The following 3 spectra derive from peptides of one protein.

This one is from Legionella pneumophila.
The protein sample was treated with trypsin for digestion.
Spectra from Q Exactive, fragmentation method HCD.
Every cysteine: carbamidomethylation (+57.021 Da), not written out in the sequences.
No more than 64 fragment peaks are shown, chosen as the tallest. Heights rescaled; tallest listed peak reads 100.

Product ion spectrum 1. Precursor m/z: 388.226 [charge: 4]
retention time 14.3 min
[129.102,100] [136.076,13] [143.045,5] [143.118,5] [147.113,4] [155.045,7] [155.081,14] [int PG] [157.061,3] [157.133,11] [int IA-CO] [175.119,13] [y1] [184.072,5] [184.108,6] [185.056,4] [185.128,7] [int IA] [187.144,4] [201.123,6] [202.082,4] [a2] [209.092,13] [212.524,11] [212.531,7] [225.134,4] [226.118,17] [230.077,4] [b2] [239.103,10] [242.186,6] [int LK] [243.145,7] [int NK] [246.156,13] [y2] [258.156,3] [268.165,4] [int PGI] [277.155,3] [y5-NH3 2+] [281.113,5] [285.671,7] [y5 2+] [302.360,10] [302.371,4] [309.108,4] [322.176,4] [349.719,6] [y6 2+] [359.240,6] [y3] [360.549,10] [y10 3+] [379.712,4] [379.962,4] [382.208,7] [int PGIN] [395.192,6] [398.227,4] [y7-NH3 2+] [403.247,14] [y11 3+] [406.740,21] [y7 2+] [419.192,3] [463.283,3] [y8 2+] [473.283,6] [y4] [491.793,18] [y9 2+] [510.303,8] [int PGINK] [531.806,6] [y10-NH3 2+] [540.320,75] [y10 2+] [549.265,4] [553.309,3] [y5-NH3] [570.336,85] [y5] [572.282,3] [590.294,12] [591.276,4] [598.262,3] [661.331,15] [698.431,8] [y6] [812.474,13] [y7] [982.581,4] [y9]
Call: NDLKPGINKPNIAR, 99%

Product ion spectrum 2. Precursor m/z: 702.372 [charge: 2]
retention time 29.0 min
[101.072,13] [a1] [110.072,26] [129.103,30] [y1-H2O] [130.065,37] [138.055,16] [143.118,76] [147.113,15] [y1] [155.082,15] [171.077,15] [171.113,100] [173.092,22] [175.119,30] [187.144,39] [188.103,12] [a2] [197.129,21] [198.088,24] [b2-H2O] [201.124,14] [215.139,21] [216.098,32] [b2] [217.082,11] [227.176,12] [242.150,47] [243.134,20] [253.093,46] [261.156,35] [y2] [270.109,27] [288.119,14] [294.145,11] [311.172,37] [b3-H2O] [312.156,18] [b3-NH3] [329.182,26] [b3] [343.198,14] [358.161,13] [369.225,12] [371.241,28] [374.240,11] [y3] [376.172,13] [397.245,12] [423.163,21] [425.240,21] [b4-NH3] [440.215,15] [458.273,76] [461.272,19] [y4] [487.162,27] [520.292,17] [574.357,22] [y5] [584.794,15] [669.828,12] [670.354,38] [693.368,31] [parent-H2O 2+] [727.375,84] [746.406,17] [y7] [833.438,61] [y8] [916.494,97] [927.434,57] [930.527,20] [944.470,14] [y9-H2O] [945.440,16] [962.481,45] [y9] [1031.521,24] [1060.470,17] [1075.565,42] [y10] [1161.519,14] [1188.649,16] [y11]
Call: QSILESGDLSINK, 99%

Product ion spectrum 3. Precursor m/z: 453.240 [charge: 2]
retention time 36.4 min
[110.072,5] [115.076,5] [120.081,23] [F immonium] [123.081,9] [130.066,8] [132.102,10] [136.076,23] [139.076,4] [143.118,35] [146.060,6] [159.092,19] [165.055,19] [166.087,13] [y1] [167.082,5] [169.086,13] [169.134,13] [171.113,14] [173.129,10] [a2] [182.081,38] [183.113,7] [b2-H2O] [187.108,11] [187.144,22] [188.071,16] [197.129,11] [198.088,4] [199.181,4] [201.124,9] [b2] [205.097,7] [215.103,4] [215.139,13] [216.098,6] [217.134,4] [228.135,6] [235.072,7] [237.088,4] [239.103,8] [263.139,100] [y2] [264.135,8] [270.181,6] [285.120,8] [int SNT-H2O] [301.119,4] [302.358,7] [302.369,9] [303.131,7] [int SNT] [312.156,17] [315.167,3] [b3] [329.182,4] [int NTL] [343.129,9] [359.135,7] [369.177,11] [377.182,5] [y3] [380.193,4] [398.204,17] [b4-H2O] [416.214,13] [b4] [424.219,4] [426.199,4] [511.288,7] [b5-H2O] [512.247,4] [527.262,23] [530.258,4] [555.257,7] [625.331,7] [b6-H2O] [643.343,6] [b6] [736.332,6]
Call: LSNTLNPF, 99%

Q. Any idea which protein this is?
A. Type 4 coupling protein DotL (dotL, Q5ZYC6).

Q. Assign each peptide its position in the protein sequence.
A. NDLKPGINKPNIAR (90-103), LSNTLNPF (205-212), QSILESGDLSINK (609-621).

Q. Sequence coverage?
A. A total of 35 of 783 residues (4%).